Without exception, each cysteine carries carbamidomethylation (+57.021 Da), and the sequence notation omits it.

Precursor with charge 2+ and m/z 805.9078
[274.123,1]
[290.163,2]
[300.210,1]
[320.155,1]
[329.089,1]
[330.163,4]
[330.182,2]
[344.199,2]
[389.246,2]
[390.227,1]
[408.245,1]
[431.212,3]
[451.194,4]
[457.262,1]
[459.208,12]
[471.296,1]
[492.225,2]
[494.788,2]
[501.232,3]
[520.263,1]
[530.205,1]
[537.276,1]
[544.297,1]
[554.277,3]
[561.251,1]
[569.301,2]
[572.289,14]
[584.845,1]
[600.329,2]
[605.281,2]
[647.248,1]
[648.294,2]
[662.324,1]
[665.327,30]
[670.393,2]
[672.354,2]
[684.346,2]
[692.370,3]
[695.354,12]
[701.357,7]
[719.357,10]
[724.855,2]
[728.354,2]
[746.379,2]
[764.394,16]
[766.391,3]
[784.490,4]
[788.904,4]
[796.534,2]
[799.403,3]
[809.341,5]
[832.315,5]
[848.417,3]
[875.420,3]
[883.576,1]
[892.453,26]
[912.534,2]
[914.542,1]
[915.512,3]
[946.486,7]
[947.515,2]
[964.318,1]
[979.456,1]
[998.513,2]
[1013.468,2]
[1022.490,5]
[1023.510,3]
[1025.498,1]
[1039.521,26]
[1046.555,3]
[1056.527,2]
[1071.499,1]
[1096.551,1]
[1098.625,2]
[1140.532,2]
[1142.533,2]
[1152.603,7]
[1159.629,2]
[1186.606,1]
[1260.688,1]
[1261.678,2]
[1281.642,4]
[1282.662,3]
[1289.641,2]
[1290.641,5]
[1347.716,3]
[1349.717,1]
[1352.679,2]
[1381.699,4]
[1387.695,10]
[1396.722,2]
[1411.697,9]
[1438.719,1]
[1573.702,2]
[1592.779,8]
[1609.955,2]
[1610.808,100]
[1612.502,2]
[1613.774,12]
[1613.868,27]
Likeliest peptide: SLEELFQVK[+86.0368]M[+15.9949]ER
Certainty: good
Precursor mass error: -0.7 ppm; Explained intensity: 55%; Protein: Cingulin-like protein 1 (Cgnl1, Q6AW69); Organism: Mus musculus; Observed mass: 1609.801 Da
Peaks accounted for: 451.194 y(3), 665.327 y(4), 764.394 y(5), 892.453 y(6), 1039.521 y(7), 520.263 y(7)(2+), 1152.603 y(8), 1281.642 y(9), 330.163 b(3), 459.208 b(4), 572.289 b(5), 719.357 b(6), 946.486 b(8), 648.294 y(4)-NH3, 746.379 y(5)-H2O, 875.420 y(6)-NH3, 1022.490 y(7)-NH3, 554.277 b(5)-H2O, 1289.641 b(10)-H2O, 431.212 a(4), 544.297 a(5), 1610.808 precursor

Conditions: Source organism: Mus musculus. Kidney tissue ground in liquid nitrogen and lysed in 8 M urea with deacetylase inhibitors (NAM, TSA). Proteins reduced with DTT, alkylated with iodoacetamide and digested with trypsin. Lactyl-lysine peptides enriched, analysed by LC-MS/MS on a timsTOF Pro. Conditions of this sample: material: kidney. For digestion, trypsin was used. MS/MS acquired on timsTOF Pro. Fragments with a clear isotope pattern were recalculated as singly charged ions.